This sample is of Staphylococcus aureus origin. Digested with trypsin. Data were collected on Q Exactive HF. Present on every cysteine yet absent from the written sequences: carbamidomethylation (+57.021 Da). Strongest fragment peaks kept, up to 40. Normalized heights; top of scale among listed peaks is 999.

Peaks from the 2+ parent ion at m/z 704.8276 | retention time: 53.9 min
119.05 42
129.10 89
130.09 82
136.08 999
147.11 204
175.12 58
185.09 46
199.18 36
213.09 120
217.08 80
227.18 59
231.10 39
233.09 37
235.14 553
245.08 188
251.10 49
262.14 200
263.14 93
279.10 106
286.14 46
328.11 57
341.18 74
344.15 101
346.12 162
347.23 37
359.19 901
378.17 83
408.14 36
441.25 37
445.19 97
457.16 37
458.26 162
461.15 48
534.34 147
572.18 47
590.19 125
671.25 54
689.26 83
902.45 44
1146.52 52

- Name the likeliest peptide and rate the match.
  1. VYDETDEVVPDK 99%

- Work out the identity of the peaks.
  - 147.11: y1
- 262.14: y2
- 359.19: y3
- 458.26: y4
- 902.45: y8
- 1146.52: y10
- 263.14: b2
- 378.17: b3
- 129.10: y1-H2O
- 130.09: y1-NH3
- 341.18: y3-H2O
- 235.14: a2
- 185.09: PD-CO internal
- 213.09: PD internal
- 217.08: TD internal
- 231.10: ET internal
- 245.08: DE internal
- 251.10: YD-CO internal
- 279.10: YD internal
- 328.11: DET-H2O internal
- 344.15: DEV internal
- 346.12: DET internal
- 408.14: YDE internal
- 445.19: TDEV internal
- 461.15: DETD internal
- 136.08: imm. Y

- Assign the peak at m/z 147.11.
  m/z 147.11 is identified as y1, representing the last residue (K), charge 1+.